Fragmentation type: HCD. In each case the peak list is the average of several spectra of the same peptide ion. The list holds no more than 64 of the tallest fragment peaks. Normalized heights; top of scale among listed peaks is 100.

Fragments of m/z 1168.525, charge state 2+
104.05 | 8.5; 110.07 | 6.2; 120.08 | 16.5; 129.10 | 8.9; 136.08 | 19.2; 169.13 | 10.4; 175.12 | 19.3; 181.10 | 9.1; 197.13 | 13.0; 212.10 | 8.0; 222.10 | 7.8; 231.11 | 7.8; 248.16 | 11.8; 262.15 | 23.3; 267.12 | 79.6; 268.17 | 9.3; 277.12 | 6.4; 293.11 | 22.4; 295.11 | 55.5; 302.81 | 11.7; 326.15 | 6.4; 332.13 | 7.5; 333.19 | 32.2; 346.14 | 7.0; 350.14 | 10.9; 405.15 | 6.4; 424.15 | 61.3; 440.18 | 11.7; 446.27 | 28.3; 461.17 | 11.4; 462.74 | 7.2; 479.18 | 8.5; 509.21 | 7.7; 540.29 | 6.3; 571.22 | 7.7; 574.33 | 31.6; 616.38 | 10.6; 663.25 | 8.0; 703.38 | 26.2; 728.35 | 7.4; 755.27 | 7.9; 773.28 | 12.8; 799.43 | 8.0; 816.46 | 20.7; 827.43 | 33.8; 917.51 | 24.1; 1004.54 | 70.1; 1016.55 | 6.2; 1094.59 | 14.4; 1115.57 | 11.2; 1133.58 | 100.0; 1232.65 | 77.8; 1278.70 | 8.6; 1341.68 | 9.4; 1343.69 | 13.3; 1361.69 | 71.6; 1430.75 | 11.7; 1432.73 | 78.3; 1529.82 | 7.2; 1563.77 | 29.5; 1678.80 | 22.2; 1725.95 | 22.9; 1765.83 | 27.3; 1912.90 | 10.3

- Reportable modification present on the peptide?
  No, nothing to report.

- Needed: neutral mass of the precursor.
  2335.035 Da, calculated as (m/z − 1.00728) × 2.

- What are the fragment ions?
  [(104.05, "M immonium"), (120.08, "F immonium"), (136.08, "Y immonium"), (175.12, "y1"), (262.15, "y2"), (267.12, "a2"), (277.12, "int(EF)"), (293.11, "int(YE)"), (295.11, "b2"), (332.13, "int(MAE)"), (333.19, "y3"), (350.14, "int(FSD)"), (405.15, "int(SDMA)"), (424.15, "b3"), (440.18, "int(YEF)"), (446.27, "y4"), (479.18, "int(EFSD)"), (571.22, "b4"), (574.33, "y5"), (703.38, "y6"), (755.27, "b6-H2O"), (773.28, "b6"), (799.43, "y7-NH3"), (816.46, "y7"), (917.51, "y8"), (1004.54, "y9"), (1115.57, "y10-H2O"), (1133.58, "y10"), (1232.65, "y11"), (1343.69, "y12-H2O"), (1361.69, "y12"), (1432.73, "y13"), (1563.77, "y14"), (1678.80, "y15"), (1765.83, "y16"), (1912.90, "y17")]

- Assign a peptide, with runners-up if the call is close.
    MYEFSDMAEVESTLEQLASR, probability 99%